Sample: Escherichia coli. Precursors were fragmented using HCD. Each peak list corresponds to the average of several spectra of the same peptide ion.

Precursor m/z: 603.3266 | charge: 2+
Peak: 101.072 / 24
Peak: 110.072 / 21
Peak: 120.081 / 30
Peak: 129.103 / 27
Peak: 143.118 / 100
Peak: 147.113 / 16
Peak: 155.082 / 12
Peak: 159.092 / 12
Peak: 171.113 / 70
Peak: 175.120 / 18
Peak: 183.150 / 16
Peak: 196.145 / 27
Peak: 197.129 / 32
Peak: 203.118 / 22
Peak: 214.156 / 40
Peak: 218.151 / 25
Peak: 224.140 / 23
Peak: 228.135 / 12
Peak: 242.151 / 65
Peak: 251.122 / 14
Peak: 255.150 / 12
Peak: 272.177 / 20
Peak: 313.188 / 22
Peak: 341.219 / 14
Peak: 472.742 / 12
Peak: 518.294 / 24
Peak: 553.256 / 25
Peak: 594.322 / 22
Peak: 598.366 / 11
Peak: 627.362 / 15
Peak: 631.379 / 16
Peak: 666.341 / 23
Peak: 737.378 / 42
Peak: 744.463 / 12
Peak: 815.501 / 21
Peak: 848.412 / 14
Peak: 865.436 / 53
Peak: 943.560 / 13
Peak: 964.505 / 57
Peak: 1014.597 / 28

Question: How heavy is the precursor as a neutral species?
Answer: M = (m/z − 1.00728) × 2 = 1204.639 Da.

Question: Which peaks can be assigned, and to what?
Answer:
175.120  y1
553.256  y4
666.341  y5
737.378  y6
865.436  y7
964.505  y8
242.151  b2
341.219  b3
848.412  y7-NH3
224.140  b2-H2O
101.072  a1
214.156  a2
594.322  prec-H2O++
228.135  internal VQ
313.188  internal QAI
120.081  Imm-F

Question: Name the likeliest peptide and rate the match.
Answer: QLVQAIC[+57.0215]AFR
Match confidence: 99%